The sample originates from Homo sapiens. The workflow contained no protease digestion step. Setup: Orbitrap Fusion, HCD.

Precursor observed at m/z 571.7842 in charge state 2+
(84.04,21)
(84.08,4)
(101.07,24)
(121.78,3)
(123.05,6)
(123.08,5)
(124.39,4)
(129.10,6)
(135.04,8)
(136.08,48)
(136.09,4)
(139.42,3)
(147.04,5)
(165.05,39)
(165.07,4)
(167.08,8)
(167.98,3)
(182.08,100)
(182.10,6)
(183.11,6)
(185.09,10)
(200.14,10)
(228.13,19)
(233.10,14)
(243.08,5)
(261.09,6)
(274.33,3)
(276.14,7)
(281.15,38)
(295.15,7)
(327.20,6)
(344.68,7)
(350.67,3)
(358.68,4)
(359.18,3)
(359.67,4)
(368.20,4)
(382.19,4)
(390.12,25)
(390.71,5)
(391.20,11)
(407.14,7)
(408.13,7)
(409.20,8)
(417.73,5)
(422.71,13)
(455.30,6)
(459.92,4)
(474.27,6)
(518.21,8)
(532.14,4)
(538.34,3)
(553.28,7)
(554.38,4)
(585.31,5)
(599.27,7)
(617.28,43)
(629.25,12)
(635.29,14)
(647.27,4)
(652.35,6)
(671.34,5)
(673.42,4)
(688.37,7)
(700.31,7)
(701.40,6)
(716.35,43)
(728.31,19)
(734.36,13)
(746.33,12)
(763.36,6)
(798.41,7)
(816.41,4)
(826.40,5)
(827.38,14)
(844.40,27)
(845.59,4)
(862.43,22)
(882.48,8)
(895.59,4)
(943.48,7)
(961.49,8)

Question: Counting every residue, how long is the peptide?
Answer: It has 9 residues.

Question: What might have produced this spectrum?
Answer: EMM(ox)KVVQVY
Conf.: 99%

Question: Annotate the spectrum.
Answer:
ion	m/z
y1	182.08
y2	281.15
y3	409.20
y7	882.48
b2	261.09
b3	408.13
b5	635.29
b6	734.36
b7	862.43
b8	961.49
y3-H2O	391.20
b2-H2O	243.08
b3-H2O	390.12
b4-H2O	518.21
b5-H2O	617.28
b6-H2O	716.35
b6-H2O^2	358.68
b7-CH4SO	798.41
b7-H2O	844.40
b7-H2O^2	422.71
b8-H2O	943.48
a2	233.10
internal VQ-CO	200.14
internal VQ	228.13
internal M(ox)K	276.14
internal VVQ	327.20
internal KVVQ	455.30
E-H2O immonium	84.04
K-NH3 immonium	84.08
Q immonium	101.07
Y immonium	136.08

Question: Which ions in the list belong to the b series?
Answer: b2, b3, b5, b6, b7 and b8.

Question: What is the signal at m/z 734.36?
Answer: The ion observed at m/z 734.36 is b6. It represents the first 6 residues (EMMKVV), charge 1+.